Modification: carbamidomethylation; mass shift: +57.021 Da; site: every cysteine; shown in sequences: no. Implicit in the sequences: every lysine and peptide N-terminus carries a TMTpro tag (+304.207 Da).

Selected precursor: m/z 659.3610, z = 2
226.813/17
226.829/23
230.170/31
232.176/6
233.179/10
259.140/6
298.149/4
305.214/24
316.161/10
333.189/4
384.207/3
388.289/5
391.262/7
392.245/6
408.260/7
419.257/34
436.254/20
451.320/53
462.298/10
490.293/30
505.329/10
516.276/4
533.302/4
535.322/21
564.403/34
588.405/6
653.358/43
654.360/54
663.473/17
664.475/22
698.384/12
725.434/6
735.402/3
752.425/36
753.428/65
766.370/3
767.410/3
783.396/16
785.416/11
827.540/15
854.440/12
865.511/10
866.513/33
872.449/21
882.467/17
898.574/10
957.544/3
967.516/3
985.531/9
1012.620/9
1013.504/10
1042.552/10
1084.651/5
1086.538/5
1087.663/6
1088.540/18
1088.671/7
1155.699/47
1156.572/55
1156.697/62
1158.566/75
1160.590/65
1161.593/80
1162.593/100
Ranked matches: {"MVYSSLGTR": 0.90}
Calculated monoisotopic mass: 1316.7083 Da | Error: -0.7 ppm | Backbone bonds with an ion: 7 of 8 | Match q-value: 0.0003 | Protein match: Maltoporin (lamB, Q6MNL8) | Location: 110-118 | Taxon: Bdellovibrio bacteriovorus | Precursor neutral mass: 1316.707 Da
Ions assigned:
m/z 259.14: y2-NH3
m/z 305.21: whole tag
m/z 316.16: y3-NH3
m/z 333.19: y3
m/z 408.26: a1
m/z 436.25: b1
m/z 516.28: y5-NH3
m/z 533.30: y5
m/z 535.32: b2
m/z 698.38: b3
m/z 766.37: y7-NH3
m/z 767.41: b4-H2O
m/z 783.40: y7
m/z 785.42: b4
m/z 854.44: b5-H2O
m/z 872.45: b5
m/z 882.47: y8
m/z 957.54: a6
m/z 967.52: b6-H2O
m/z 985.53: b6
m/z 1042.55: b7

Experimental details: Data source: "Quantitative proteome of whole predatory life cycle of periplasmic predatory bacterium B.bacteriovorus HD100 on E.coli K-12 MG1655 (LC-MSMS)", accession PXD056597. The analysed material came from Bdellovibrio bacteriovorus HD100. Sample details: strain: HD100 and K-12 MG1655; material: cell pellet; genotype: wild type; medium: Ca/HEPES buffer. Digestion protease: trypsin. Tandem mass spectra were obtained on Orbitrap Fusion Lumos.